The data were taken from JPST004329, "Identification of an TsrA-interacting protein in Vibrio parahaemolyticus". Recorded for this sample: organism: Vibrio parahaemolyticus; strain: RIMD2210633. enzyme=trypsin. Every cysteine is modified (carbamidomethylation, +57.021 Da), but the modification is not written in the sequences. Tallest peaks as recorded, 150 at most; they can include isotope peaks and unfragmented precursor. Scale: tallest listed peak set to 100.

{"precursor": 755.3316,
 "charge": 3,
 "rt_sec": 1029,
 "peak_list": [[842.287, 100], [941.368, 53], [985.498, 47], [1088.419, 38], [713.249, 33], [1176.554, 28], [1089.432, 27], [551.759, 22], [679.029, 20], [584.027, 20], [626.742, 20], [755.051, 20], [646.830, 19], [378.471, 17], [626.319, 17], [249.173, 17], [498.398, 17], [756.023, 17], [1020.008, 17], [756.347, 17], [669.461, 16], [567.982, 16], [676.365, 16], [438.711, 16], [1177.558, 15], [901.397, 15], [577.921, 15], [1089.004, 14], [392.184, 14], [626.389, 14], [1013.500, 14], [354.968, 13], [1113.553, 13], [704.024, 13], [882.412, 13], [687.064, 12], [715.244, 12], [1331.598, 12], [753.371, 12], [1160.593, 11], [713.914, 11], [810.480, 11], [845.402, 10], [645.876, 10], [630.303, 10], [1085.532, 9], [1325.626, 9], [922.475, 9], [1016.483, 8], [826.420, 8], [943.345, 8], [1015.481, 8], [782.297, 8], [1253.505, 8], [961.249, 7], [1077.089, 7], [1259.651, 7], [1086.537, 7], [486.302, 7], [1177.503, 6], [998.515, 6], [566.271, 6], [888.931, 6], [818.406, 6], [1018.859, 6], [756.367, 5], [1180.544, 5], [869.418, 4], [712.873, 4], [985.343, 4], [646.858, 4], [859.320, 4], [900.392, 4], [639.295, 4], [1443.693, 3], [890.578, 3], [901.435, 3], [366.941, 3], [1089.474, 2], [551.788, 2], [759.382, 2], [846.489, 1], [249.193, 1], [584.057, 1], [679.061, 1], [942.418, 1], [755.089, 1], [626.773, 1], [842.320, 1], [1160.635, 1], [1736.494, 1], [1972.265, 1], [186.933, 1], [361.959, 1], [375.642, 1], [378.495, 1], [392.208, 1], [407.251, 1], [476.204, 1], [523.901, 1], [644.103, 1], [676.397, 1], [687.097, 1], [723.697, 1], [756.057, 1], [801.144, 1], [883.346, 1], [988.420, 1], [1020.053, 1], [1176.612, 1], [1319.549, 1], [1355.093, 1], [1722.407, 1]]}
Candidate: LHVMAGM[Oxidation]SGLYFVECMDCK
Est. probability: 0.50
Next best: LHVM[Oxidation]AGMSGLYFVECMDCK 0.40
Measured neutral mass: 2262.973 Da
Fragment annotation, assuming the first:
  842.287 y6
  941.368 y7
  985.498 a10
  1088.419 y8
  713.249 y5
  1176.554 b11
  1089.432 y8 13C
  1177.558 b11 13C
  1013.500 b10
  882.412 b9-H2O
  900.392 b9
  883.346 y15-H2O++